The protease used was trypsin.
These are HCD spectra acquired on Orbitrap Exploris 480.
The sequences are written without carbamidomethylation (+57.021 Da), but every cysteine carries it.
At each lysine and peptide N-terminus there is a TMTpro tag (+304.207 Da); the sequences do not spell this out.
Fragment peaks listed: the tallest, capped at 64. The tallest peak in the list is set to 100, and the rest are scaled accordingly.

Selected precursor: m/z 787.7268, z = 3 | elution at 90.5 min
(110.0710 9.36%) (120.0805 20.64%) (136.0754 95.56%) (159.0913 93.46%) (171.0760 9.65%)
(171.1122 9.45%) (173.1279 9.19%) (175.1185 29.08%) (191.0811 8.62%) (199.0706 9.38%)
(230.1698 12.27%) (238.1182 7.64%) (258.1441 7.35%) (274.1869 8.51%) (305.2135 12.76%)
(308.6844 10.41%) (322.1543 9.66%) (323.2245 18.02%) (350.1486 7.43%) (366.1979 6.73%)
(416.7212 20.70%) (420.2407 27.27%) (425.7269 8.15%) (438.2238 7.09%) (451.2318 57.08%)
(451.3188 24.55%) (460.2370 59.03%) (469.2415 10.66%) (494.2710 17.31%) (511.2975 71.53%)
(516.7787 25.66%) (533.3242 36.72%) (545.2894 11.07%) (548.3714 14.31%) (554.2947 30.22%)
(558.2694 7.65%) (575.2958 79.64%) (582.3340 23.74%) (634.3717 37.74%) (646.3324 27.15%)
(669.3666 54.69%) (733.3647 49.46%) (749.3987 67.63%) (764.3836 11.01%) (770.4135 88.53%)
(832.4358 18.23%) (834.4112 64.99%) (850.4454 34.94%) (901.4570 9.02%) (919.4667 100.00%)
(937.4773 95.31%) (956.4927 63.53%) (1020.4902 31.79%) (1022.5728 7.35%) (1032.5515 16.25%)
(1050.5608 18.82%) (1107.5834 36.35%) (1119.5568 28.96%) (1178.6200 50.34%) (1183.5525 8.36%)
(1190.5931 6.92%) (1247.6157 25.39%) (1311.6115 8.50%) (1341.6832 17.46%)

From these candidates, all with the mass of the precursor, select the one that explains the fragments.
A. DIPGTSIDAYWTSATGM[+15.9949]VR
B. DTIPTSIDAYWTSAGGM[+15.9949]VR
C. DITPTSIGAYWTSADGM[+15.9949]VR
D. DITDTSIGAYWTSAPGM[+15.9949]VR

D - DITDTSIGAYWTSAPGM[+15.9949]VR.

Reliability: very high, 99%
Peak assignments: 175.1185 [y1+ +R], 274.1869 [y2+ +V], 575.2958 [y5+ +PGM[+15.9949]], 646.3324 [y6+ +A], 733.3647 [y7+ +S], 834.4112 [y8+ +T], 1020.4902 [y9+ +W], 1183.5525 [y10+ +Y], 1311.6115 [y12+ +GA], 420.2407 [b1+ +D], 533.3242 [b2+ +I], 634.3717 [b3+ +T], 749.3987 [b4+ +D], 850.4454 [b5+ +T], 937.4773 [b6+ +S], 1050.5608 [b7+ +I], 1107.5834 [b8+ +G], 1178.6200 [b9+ +A], 1341.6832 [b10+ +Y], 511.2975 [y5-CH4SO+], 558.2694 [y5-NH3+], 582.3340 [y6-CH4SO+], 669.3666 [y7-CH4SO+], 770.4135 [y8-CH4SO+], 956.4927 [y9-CH4SO+], 1119.5568 [y10-CH4SO+], 1190.5931 [y11-CH4SO+], 1247.6157 [y12-CH4SO+], 832.4358 [b5-H2O+], 919.4667 [b6-H2O+], 1032.5515 [b7-H2O+], 1022.5728 [a7+], 171.1122 [int IG], 258.1441 [int SIG], 322.1543 [int YW-CO], 350.1486 [int YW], 136.0754 [Y immonium], 159.0913 [W immonium], 305.2135 [whole tag]